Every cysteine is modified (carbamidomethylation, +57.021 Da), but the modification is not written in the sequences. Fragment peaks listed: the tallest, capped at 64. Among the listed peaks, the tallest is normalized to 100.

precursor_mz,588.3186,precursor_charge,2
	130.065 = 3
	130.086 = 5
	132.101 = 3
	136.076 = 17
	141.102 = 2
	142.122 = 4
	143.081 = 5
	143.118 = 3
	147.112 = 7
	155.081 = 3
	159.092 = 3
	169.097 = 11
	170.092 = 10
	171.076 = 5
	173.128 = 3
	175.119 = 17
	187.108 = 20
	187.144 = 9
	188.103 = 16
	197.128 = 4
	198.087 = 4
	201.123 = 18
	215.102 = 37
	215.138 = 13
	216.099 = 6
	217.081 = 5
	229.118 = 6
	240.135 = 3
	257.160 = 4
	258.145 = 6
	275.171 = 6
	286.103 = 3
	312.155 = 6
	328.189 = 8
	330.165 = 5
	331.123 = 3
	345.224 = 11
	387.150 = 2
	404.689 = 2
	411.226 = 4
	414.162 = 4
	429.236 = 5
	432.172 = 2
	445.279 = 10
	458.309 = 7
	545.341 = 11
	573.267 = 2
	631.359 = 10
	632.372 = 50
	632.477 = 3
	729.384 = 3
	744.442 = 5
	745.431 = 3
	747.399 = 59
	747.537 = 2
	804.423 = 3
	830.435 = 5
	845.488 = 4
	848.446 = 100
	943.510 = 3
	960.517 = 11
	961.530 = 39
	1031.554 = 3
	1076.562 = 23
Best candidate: VDITDSSIGLR, 0.99
Chemical formula: C49H86N14O19
Theoretical neutral mass: 1174.6194 Da
Error: +2.8 ppm
Intensity explained: 71%
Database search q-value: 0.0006
Protein match: Fibronectin (Fn1, P11276)
Residues: 1275-1285
Precursor neutral mass: 1174.623 Da
Order not shown by the fragments: G9-L10
Fragment matches: [(175.12, "y1 +R"), (345.22, "y3 +GL"), (458.31, "y4 +I"), (545.34, "y5 +S"), (632.37, "y6 +S"), (747.40, "y7 +D"), (848.45, "y8 +T"), (961.53, "y9 +I"), (1076.56, "y10 +D"), (215.10, "b2 +VD"), (328.19, "b3 +I"), (429.24, "b4 +T"), (729.38, "y7-H2O"), (830.44, "y8-H2O"), (411.23, "b4-H2O"), (187.11, "a2"), (173.13, "internal SI-CO"), (187.14, "internal IT-CO"), (197.13, "internal IT-H2O"), (201.12, "internal SI"), (215.14, "internal IT"), (217.08, "internal TD"), (229.12, "internal DI"), (240.14, "internal SIG-H2O"), (258.15, "internal SIG"), (312.16, "internal DIT-H2O"), (330.17, "internal DIT")]

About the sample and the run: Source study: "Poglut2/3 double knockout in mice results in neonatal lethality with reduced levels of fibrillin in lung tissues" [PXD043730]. This one is from Mus musculus. Cleavage enzyme: trypsin. Spectra were acquired by HCD fragmentation; the instrument was Q Exactive.